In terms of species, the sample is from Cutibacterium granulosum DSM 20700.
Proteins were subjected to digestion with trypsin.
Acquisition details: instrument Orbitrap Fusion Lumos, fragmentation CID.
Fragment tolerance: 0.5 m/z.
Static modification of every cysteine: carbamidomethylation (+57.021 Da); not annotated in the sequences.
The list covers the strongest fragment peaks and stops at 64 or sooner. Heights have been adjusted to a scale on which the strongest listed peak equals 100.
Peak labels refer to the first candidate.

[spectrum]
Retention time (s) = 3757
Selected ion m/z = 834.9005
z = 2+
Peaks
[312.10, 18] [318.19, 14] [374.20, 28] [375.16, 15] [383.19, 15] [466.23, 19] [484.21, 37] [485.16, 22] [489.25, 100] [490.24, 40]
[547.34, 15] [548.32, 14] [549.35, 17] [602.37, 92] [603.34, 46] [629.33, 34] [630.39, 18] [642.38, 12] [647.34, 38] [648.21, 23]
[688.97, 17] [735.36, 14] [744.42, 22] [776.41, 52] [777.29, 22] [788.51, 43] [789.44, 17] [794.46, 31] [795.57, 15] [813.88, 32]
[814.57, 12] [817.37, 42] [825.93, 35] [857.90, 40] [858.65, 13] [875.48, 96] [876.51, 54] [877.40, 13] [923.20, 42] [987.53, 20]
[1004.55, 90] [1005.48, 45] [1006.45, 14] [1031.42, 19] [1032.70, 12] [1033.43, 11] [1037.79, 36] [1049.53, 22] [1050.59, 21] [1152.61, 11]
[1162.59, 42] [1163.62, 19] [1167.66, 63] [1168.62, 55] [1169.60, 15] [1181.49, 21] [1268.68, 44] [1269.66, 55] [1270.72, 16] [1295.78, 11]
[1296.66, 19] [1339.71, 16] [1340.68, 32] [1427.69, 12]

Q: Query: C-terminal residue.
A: Arginine [R].

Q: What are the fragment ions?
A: 374.20 y3 +QAR | 489.25 y4 +D | 602.37 y5 +L | 788.51 y6 +W | 875.48 y7 +S | 1004.55 y8 +E | 1167.66 y9 +Y | 1268.68 y10 +T | 1339.71 y11 +A | 794.46 b7 | 1295.78 b11 | 987.53 y8-NH3 | 383.19 b4-H2O | 484.21 b5-H2O | 647.34 b6-H2O | 776.41 b7-H2O | 1049.53 b9-H2O | 1162.59 b10-H2O | 1152.61 a10 | 825.93 p-H2O^2+ | 490.24 y4 iso1 | 603.34 y5 iso1 | 777.29 b7-H2O iso1 | 789.44 y6 iso1 | 795.57 b7 iso1 | 876.51 y7 iso1 | 1005.48 y8 iso1 | 1163.62 b10-H2O iso1 | 1168.62 y9 iso1

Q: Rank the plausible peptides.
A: ESIATYESWLDQAR, probability 0.99